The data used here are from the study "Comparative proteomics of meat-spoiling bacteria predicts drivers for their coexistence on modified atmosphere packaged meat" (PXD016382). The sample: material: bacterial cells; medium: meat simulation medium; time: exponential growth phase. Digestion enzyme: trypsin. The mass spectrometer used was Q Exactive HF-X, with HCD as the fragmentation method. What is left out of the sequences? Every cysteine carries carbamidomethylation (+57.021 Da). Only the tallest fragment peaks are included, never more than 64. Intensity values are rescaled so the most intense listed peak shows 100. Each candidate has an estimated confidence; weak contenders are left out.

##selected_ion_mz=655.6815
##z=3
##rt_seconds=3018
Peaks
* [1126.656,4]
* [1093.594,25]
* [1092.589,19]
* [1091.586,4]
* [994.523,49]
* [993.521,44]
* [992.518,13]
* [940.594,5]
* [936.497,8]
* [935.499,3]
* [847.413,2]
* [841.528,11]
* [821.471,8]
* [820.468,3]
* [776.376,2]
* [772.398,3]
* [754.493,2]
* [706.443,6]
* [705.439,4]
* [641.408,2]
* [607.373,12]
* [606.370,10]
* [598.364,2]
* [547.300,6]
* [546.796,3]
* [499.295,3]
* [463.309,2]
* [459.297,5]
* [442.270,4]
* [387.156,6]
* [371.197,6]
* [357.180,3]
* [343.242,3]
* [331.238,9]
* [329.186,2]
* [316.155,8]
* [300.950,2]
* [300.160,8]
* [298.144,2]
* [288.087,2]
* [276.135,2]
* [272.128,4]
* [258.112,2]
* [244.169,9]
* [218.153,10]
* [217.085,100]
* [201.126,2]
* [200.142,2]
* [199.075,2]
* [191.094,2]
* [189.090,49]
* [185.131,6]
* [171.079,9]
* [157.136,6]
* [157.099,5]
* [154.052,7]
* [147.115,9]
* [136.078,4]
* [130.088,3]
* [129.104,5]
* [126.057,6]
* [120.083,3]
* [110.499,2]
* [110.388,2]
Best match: HVLILADTNSEFSYVEK
Confidence in the match: possible, 55%
Observed mass: 1964.023 Da
Ion assignments: 147.115 [y1], 772.398 [y6], 463.309 [b4], 129.104 [y1-H2O], 130.088 [y1-NH3], 120.083 [immonium F], 136.078 [immonium Y]